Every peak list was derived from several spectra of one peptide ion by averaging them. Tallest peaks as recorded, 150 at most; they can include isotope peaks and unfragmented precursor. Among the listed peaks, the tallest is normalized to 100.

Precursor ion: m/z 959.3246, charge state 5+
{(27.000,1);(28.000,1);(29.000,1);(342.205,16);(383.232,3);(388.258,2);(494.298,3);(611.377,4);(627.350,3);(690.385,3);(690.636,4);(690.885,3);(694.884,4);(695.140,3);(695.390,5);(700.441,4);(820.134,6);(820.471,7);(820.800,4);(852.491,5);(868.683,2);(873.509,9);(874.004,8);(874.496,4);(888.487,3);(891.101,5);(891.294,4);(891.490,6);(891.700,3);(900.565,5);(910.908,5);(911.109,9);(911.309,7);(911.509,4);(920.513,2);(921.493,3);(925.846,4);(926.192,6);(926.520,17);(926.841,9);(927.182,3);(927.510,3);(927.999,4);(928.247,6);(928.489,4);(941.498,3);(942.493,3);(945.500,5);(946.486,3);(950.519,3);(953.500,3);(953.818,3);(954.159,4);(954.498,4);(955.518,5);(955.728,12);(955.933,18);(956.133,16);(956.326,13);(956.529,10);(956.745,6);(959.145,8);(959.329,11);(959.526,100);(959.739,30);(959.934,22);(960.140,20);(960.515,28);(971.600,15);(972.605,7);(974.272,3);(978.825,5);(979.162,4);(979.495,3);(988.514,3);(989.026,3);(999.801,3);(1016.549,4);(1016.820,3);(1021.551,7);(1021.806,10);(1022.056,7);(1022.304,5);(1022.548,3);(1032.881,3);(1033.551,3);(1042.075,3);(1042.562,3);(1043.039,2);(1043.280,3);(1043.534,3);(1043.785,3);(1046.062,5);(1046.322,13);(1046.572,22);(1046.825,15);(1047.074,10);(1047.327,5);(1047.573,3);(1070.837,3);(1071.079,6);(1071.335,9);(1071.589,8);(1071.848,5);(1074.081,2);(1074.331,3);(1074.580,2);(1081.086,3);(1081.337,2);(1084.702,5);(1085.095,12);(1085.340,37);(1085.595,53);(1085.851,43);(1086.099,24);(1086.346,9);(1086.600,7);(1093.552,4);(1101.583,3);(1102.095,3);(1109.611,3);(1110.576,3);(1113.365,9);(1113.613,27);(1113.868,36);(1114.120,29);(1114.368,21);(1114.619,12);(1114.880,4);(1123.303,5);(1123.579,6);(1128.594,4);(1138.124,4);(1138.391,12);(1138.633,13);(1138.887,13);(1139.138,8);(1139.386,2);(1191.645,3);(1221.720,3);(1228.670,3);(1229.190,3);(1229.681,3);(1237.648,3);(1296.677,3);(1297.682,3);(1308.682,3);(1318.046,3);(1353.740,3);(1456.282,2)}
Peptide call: ELVLGVVSHNFRPEFIN[+0.9840]RIDEVVVFHPLGEQHIASIAQIQLK [0.30]; ELVLGVVSHN[+0.9840]FRPEFINRIDEVVVFHPLGEQHIASIAQIQLK [0.30]; something else [0.40]
Assignments (first sequence): 342.205 b3; 388.258 y3; 494.298 b5-18; 611.377 b6; 700.441 y6; 873.509 y16^2+; 874.004 y16^2+ 13C; 874.496 y16^2+ 13C2; 891.101 y39^5+; 891.294 y39^5+ 13C; 891.490 y39^5+ 13C2; 891.700 y39^5+ 13C3; 900.565 y8; 910.908 y40^5+; 911.109 y40^5+ 13C; 911.309 y40^5+ 13C2; 911.509 y40^5+ 13C3; 955.728 prec-18^5+; 955.933 prec-17^5+; 956.133 prec-17^5+ 13C; 956.326 prec-17^5+ 13C2; 956.529 prec-17^5+ 13C3; 959.329 prec^5+; 971.600 y9; 972.605 y9 13C; 1016.549 b26^3+; 1046.062 b18-18^2+; 1046.572 b18-17^2+; 1047.074 b18-17^2+ 13C; 1047.573 b18-17^2+ 13C2; 1084.702 y10; 1221.720 y11; 1228.670 y22^2+; 1229.190 y22^2+ 13C; 1229.681 y22^2+ 13C2

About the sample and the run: The sample under study is from Escherichia coli. Precursors were fragmented using HCD.